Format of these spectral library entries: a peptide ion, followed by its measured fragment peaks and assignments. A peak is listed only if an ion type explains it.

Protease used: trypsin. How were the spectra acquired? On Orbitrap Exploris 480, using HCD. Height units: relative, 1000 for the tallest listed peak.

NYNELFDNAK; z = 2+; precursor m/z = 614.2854
pk 120.0807 99 [imm(F)], pk 129.1022 172 [y1-H2O], pk 130.0863 75 [y1-NH3], pk 136.0759 722 [imm(Y)], pk 147.1130 168 [y1], pk 201.1232 414 [y2-NH3], pk 216.0976 40 [internal NE-CO], pk 218.1498 156 [y2], pk 226.0819 36 [internal NE-H2O], pk 230.0771 33 [internal DN],
pk 244.0926 130 [internal NE], pk 250.1184 1000 [a2], pk 261.0870 119 [b2-NH3], pk 278.1133 254 [b2], pk 315.1670 61 [y3-NH3], pk 332.1933 214 [y3], pk 357.1756 94 [internal NEL], pk 375.1293 63 [b3-NH3], pk 377.1452 64 [internal FDN], pk 392.1548 63 [b3],
pk 407.1565 32 [internal YNE], pk 447.2206 226 [y4], pk 448.1832 30 [internal FDNA], pk 521.1969 38 [b4], pk 576.2787 29 [y5-H2O], pk 577.2589 46 [y5-NH3], pk 594.2878 449 [y5], pk 690.3441 37 [y6-NH3], pk 707.3723 286 [y6], pk 818.4049 82 [y7-H2O],
pk 836.4148 193 [y7], pk 933.4313 117 [y8-NH3], pk 950.4571 419 [y8]
Certainty: 99%

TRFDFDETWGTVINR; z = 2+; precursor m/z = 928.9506
pk 120.0809 248 [imm(F)], pk 159.0923 190 [imm(W)], pk 175.1191 927 [y1], pk 185.1649 86 [internal VI-CO], pk 200.1399 108 [internal IN-CO], pk 213.1601 162 [internal VI], pk 228.1337 242 [internal IN], pk 241.1296 695 [b2-NH3], pk 258.1561 230 [b2], pk 272.1348 301 [y2-NH3],
pk 289.1616 151 [y2], pk 402.2455 111 [y3], pk 501.3125 115 [y4], pk 503.2263 105 [b4-NH3], pk 520.2516 950 [b4], pk 659.3843 329 [y6], pk 669.7933 89 [b11-H2O²⁺], pk 782.3467 1000 [b6], pk 845.4619 250 [y7], pk 869.9147 86 [y14-NH3²⁺],
pk 878.4274 88 [y14²⁺], pk 911.3924 287 [b7], pk 919.9413 339 [p-H2O²⁺], pk 920.4425 643 [p-NH3²⁺], pk 946.5109 382 [y8], pk 1012.4295 165 [b8], pk 1075.5531 962 [y9], pk 1190.5774 282 [y10], pk 1198.5089 121 [b9], pk 1337.6512 711 [y11],
pk 1427.6671 100 [a12], pk 1452.6699 224 [y12], pk 1455.6509 208 [b12], pk 1568.7356 133 [b13], pk 1599.7388 369 [y13], pk 1682.7750 143 [b14], pk 1683.7754 225 [b14 isotope]
Certainty: 99%

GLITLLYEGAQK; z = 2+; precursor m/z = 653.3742
pk 129.1022 141 [y1-H2O], pk 143.1177 610 [a2], pk 147.1131 133 [y1], pk 171.1132 303 [b2], pk 187.1438 312 [internal IT-CO], pk 197.1286 172 [internal IT-H2O], pk 199.1809 67 [internal LI-CO], pk 215.1389 378 [internal IT], pk 227.1750 86 [internal LI], pk 249.1597 45 [internal LY-CO],
pk 257.1599 91 [y2-H2O], pk 258.1454 135 [y2-NH3], pk 275.1724 176 [y2], pk 277.1537 54 [internal LY], pk 284.1971 322 [b3], pk 293.1151 56 [internal YE], pk 310.2129 140 [internal LIT-H2O], pk 328.2234 152 [internal LIT], pk 346.2103 117 [y3], pk 350.1360 88 [internal YEG],
pk 367.2339 480 [b4-H2O], pk 385.2445 390 [b4], pk 403.2292 558 [y4], pk 421.1704 66 [internal YEGA], pk 470.3353 46 [a5], pk 480.3208 176 [b5-H2O], pk 498.3312 128 [b5], pk 514.2661 77 [y5-H2O], pk 532.2736 445 [y5], pk 559.3213 47 [y10-H2O²⁺],
pk 678.3187 45 [y6-NH3], pk 695.3349 959 [y6], pk 808.4205 1000 [y7], pk 921.4997 488 [y8], pk 1022.5505 854 [y9], pk 1135.6346 167 [y10]
Certainty: 99%

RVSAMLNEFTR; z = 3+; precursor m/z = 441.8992
pk 120.0808 312 [b2-NH3²⁺], pk 158.0923 206 [y1-NH3], pk 175.1190 1000 [y1], pk 259.1399 118 [y2-NH3], pk 276.1656 189 [y2], pk 414.2458 610 [b4], pk 423.2317 339 [y3], pk 517.2914 459 [a5], pk 545.2862 849 [b5], pk 552.2753 299 [y4],
pk 649.2935 241 [y5-NH3], pk 658.3705 196 [b6], pk 666.3196 439 [y5], pk 762.3819 119 [y6-NH3], pk 779.4056 95 [y6]
Certainty: 99%